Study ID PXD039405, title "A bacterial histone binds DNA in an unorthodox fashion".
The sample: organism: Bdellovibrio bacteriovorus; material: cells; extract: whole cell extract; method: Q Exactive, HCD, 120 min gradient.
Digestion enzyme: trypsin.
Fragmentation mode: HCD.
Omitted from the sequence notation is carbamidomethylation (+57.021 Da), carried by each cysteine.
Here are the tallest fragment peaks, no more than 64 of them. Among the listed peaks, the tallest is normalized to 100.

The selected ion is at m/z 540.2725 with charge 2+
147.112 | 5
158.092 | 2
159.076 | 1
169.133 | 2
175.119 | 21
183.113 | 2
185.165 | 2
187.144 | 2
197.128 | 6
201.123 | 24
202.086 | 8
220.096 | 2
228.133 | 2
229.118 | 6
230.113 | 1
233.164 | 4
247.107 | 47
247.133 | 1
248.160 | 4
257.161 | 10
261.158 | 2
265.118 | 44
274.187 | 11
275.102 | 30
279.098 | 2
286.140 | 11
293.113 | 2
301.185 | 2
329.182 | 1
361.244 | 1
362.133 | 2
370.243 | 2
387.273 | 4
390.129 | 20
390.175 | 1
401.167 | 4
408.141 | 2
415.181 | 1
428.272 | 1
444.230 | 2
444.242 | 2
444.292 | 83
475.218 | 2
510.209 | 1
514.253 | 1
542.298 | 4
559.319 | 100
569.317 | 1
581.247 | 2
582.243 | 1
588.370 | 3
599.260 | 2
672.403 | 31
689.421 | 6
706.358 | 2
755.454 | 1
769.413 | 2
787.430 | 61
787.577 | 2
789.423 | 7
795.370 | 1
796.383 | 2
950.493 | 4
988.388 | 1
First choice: EYDIDGLVR
Confidence: 99%
Formula: C47H74N12O17; Mass error: +0.9 ppm; Matched intensity: 77%; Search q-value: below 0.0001; Protein match: Ribonuclease R (rnr, A0A1Z3NC29); Species: Bdellovibrio bacteriovorus; Observed mass: 1078.530 Da
Peak identities:
  158.092 y1-NH3
  175.119 y1
  201.123 internal DI-CO
  229.118 internal DI
  257.161 y2-NH3
  265.118 a2
  274.187 y2
  275.102 b2-H2O
  279.098 internal YD
  286.140 internal IDG
  293.113 b2
  370.243 y3-NH3
  387.273 y3
  390.129 b3-H2O
  401.167 internal DIDG
  408.141 b3
  444.292 y4
  542.298 y5-NH3
  559.319 y5
  672.403 y6
  769.413 y7-H2O
  787.430 y7
  950.493 y8
Further peaks fit a co-eluting peptide: EFHNALTLTGAVLTK, charge 3, m/z 538.97; its peaks: y1 147.112, y2 248.160, y3 361.244, y6 588.370, b5 599.260, y7 689.421